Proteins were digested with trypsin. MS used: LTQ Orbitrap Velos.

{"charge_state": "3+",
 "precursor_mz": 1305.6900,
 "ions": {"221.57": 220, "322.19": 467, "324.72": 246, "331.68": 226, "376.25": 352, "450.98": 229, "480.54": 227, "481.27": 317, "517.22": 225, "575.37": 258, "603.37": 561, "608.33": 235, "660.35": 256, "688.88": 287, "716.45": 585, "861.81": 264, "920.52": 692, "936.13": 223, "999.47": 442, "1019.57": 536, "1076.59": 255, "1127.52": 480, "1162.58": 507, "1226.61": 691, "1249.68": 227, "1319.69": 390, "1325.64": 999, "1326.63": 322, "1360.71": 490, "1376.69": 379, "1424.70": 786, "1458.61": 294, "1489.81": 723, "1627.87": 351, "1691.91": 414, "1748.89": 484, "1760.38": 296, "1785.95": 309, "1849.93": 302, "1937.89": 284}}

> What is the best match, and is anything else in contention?
(itraq8)-AGGILGM(ox)VGGGEGIFNTTLTGPGLVVVQSM(ox)NETVFR
Reliability: 99%

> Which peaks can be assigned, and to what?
[(1325.64, "y11"), (1424.70, "y12"), (1489.81, "b14"), (920.52, "b7"), (1226.61, "y10"), (716.45, "b5"), (603.37, "b4"), (1019.57, "b8"), (1162.58, "y10-CH4SO"), (1748.89, "y16"), (1127.52, "y9"), (322.19, "y2"), (999.47, "y8"), (1691.91, "y15"), (1319.69, "b12"), (1376.69, "b13"), (376.25, "b1"), (1627.87, "y15-CH4SO"), (1785.95, "y17-CH4SO"), (1849.93, "y17"), (1076.59, "b9")]

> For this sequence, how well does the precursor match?
Calculation gives m/z 1305.6814, hence an error of +6.6 ppm.

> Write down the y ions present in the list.
y2, y8, y9, y10, y11, y12, y15, y16 and y17.

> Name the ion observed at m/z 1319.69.
At m/z 1319.69 the ion is b12, which denotes the first 12 residues (AGGILGMVGGGE), charge 1+.